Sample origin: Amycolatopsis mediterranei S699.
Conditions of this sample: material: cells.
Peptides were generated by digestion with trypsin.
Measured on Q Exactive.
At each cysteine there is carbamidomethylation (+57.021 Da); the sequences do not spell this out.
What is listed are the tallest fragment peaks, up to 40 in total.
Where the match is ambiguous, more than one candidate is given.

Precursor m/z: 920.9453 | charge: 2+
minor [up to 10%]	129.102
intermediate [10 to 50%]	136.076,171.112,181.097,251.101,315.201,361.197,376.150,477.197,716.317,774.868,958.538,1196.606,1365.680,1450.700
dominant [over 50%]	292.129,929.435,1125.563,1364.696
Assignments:
  361.197 y2
  929.435 y8
  1125.563 y10
  1196.606 y11
  1364.696 y13
  477.197 b4
  716.317 b7
  1365.680 b14
  181.097 b2-H2O
  171.112 a2
  376.150 internal PYD
  136.076 immonium Y
Peptide call: TPYDPAAPVPGGIEDWR
Confidence: 90%
Mods: none; Precursor mass error: -1.7 ppm; Share of listed intensity explained: 75%; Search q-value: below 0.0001; Protein's organism: Amycolatopsis mediterranei; Measured neutral mass: 1839.876 Da; Stretches of unproven order: T1-D4, P5-A6, P8-V9, P10-E14, W16-R17